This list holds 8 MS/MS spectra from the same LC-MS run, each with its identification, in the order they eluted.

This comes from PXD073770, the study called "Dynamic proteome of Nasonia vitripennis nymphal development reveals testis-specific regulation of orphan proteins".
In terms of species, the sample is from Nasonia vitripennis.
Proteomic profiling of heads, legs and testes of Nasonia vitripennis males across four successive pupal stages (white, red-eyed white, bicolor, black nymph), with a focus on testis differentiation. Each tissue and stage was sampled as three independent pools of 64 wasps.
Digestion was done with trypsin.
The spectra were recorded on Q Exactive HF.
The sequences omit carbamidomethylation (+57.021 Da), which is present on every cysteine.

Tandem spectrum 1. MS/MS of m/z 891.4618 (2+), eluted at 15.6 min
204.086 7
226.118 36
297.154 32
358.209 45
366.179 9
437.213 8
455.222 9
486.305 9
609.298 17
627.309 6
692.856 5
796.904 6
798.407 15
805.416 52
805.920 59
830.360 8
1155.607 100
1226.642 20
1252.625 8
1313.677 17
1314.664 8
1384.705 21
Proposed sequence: TAPQASAPGSNSQVKPGGK
Reliability: 0.90
Theoretical neutral mass: 1780.9068 Da
Matched intensity: 87%
Bond coverage: 7 of 18
Fragment annotation: 226.118 (PQ internal); 297.154 (APQ internal); 358.209 (y_4); 455.222 (PQASA internal); 486.305 (y_5); 609.298 (b_7-H2O); 627.309 (b_7); 692.856 (y_15++); 796.904 (y_17-NH3++); 805.416 (y_17++); 805.920 (y_17++ M+1); 1155.607 (y_12); 1226.642 (y_13); 1313.677 (y_14); 1384.705 (y_15)

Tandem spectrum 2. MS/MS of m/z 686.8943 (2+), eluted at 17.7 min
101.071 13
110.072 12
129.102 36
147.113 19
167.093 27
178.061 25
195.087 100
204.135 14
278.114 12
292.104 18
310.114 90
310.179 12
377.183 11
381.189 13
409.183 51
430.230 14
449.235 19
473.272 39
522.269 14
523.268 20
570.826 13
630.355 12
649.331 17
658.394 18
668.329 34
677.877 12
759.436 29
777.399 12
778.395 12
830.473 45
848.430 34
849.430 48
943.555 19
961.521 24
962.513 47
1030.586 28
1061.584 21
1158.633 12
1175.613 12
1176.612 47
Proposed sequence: ITQSLATGKPGTAK
Reliability: 0.99
Theoretical neutral mass: 1371.7722 Da
Matched intensity: 27%
Bond coverage: 8 of 13
From protein: Cullin-4A (100119803, A0A7M7LJA9)
Species: Nasonia vitripennis
Fragment annotation: 101.071 (Q immonium); 129.102 (y_1-H2O); 147.113 (y_1); 430.230 (b_4); 473.272 (y_5); 570.826 (y_12-H2O++); 630.355 (y_13++); 658.394 (y_7); 759.436 (y_8); 830.473 (y_9); 943.555 (y_10); 1030.586 (y_11)

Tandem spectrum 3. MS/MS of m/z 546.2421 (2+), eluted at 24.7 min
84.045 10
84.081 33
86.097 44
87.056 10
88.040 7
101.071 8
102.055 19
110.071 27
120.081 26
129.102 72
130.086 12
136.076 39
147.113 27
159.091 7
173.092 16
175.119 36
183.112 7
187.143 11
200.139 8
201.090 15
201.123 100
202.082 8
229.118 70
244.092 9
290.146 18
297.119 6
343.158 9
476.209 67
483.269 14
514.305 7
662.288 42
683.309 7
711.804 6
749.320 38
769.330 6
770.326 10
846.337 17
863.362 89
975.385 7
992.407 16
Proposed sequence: VENSWGEDR
Reliability: 0.99
Theoretical neutral mass: 1090.4680 Da
Matched intensity: 59%
Bond coverage: 7 of 8
From protein: Bleomycin hydrolase (100117484, A0A7M7H9Q7)
Species: Nasonia vitripennis
Fragment annotation: 84.045 (E-H2O immonium); 87.056 (N immonium); 88.040 (D immonium); 102.055 (E immonium); 159.091 (W immonium); 175.119 (y_1); 201.123 (a_2); 202.082 (NS internal); 229.118 (b_2); 244.092 (EN internal); 290.146 (y_2); 343.158 (b_3); 476.209 (y_4); 662.288 (y_5); 749.320 (y_6); 846.337 (y_7-NH3); 863.362 (y_7); 975.385 (y_8-NH3); 992.407 (y_8)

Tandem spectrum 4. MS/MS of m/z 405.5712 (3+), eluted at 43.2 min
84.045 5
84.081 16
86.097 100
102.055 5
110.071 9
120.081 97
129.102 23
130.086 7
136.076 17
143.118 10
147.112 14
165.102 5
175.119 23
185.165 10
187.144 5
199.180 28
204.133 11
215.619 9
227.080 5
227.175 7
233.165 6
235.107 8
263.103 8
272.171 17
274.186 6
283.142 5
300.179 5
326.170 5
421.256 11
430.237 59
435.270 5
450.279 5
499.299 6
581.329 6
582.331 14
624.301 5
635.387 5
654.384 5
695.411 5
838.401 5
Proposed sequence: KDITLTLPEGK
Reliability: 0.90
Theoretical neutral mass: 1213.6918 Da
Matched intensity: 43%
Bond coverage: 3 of 10
Fragment annotation: 84.045 (E-H2O immonium); 84.081 (K-NH3 immonium); 86.097 (L/I immonium); 102.055 (E immonium); 129.102 (y_1-H2O); 130.086 (y_1-NH3); 147.112 (y_1); 204.133 (y_2); 215.619 (y_4++); 430.237 (y_4); 654.384 (b_6-H2O)

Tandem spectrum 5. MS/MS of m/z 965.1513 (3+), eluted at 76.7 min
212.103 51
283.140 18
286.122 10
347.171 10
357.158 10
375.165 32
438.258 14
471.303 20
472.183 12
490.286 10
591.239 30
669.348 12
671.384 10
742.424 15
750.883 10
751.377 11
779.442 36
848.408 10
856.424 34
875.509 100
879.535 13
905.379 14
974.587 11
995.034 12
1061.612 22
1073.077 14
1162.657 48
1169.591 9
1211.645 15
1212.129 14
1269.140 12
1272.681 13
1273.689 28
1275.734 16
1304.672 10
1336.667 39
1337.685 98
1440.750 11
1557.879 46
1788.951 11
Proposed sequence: GPMADGGYGVTVCAPGGAITSVPNFTLRK
Reliability: 0.90
Theoretical neutral mass: 2892.4262 Da
Matched intensity: 53%
Bond coverage: 12 of 28
From protein: Tripeptidyl-peptidase 2 (100122357, A0A7M7IQV3)
Species: Nasonia vitripennis
Fragment annotation: 212.103 (PN internal); 283.140 (APGG internal); 286.122 (b_3); 357.158 (b_4); 438.258 (y_7++); 472.183 (b_5); 779.442 (y_15++); 875.509 (y_7); 905.379 (b_10); 974.587 (y_8); 995.034 (y_19++); 1061.612 (y_9); 1073.077 (y_21++); 1162.657 (y_10); 1211.645 (y_24++); 1269.140 (y_25++); 1275.734 (y_11); 1304.672 (y_26++); 1557.879 (y_15); 1788.951 (y_17)

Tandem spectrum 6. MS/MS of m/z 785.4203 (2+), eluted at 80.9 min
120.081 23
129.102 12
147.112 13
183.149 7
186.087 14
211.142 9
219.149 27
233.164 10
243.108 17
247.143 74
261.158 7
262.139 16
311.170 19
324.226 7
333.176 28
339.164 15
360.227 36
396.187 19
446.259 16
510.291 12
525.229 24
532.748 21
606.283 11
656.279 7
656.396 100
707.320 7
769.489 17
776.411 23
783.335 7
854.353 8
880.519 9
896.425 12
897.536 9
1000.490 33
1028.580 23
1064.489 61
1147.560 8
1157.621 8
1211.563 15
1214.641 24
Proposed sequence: QGGLGEMQIPLLADK
Reliability: 0.99
Theoretical neutral mass: 1568.8232 Da
Matched intensity: 52%
Bond coverage: 11 of 14
From protein: thioredoxin-dependent peroxiredoxin (100116729, A0A7M7LLE0)
Species: Nasonia vitripennis
Fragment annotation: 129.102 (y_1-H2O); 147.112 (y_1); 183.149 (IP-CO internal); 186.087 (b_2); 211.142 (IP internal); 243.108 (b_3); 262.139 (y_2); 324.226 (IPL internal); 333.176 (y_3); 339.164 (b_4-NH3); 396.187 (b_5-NH3); 446.259 (y_4); 510.291 (PLLAD internal); 525.229 (b_6-NH3); 656.396 (y_6); 776.411 (parent-H2O++); 880.519 (y_8-NH3); 896.425 (b_9-H2O); 897.536 (y_8); 1028.580 (y_9); 1157.621 (y_10); 1214.641 (y_11)
Apparently also in the isolation window: VFLFPLM[Oxidation]TEDQSK/2 at m/z 785.89, with 247.143 (b_2); 360.227 (b_3); 707.320 (y_6); 854.353 (y_7); 1064.489 (y_9); 1211.563 (y_10)

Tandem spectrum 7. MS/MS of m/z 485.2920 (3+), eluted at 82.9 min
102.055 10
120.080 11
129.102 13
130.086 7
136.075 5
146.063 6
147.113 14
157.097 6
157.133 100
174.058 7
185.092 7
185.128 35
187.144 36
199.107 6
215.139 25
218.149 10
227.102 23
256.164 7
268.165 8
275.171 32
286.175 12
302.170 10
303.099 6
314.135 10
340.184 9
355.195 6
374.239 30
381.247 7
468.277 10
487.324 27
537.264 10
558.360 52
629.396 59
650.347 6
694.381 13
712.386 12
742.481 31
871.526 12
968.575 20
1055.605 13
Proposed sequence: AITLSPELAALVGAK
Reliability: 0.99
Theoretical neutral mass: 1452.8552 Da
Matched intensity: 92%
Bond coverage: 13 of 14
From protein: Upstream activation factor subunit spp27 (A0A7M7GD48)
Species: Nasonia vitripennis
Fragment annotation: 102.055 (E immonium); 129.102 (y_1-H2O); 130.086 (y_1-NH3); 147.113 (y_1); 157.097 (VG internal); 157.133 (a_2); 185.092 (SP internal); 185.128 (b_2); 187.144 (IT-CO internal); 199.107 (PE-CO internal); 215.139 (IT internal); 218.149 (y_2); 227.102 (PE internal); 256.164 (LAA internal); 268.165 (b_3-H2O); 275.171 (y_3); 286.175 (b_3); 302.170 (TLS internal); 314.135 (SPE internal); 340.184 (PEL internal); 374.239 (y_4); 381.247 (b_4-H2O); 468.277 (b_5-H2O); 487.324 (y_5); 558.360 (y_6); 629.396 (y_7); 694.381 (b_7-H2O); 712.386 (b_7); 742.481 (y_8); 871.526 (y_9); 968.575 (y_10); 1055.605 (y_11)

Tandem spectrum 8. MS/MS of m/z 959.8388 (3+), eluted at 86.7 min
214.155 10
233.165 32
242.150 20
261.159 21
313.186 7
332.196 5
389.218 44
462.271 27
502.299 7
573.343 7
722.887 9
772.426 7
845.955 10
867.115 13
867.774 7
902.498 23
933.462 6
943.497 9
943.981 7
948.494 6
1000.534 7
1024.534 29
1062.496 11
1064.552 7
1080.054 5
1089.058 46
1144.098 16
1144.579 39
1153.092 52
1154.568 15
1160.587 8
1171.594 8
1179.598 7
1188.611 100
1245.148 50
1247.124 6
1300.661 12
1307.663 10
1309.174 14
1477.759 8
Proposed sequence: FLQLAQEEDLFVLLRPGPYICAER
Reliability: 0.90
Theoretical neutral mass: 2876.4895 Da
Matched intensity: 79%
Bond coverage: 11 of 23
Fragment annotation: 214.155 (LQ-CO internal); 233.165 (a_2); 242.150 (LQ internal); 261.159 (b_2); 313.186 (QLA internal); 389.218 (b_3); 502.299 (b_4); 573.343 (b_5); 722.887 (y_12++); 772.426 (y_13++); 845.955 (y_14++); 902.498 (y_15++); 1024.534 (y_17++); 1062.496 (y_9); 1080.054 (y_18-H2O++); 1089.058 (y_18++); 1144.098 (y_19-H2O++); 1144.579 (y_19-NH3++); 1153.092 (y_19++); 1179.598 (y_20-H2O++); 1188.611 (y_20++); 1245.148 (y_21++); 1300.661 (y_22-NH3++); 1309.174 (y_22++)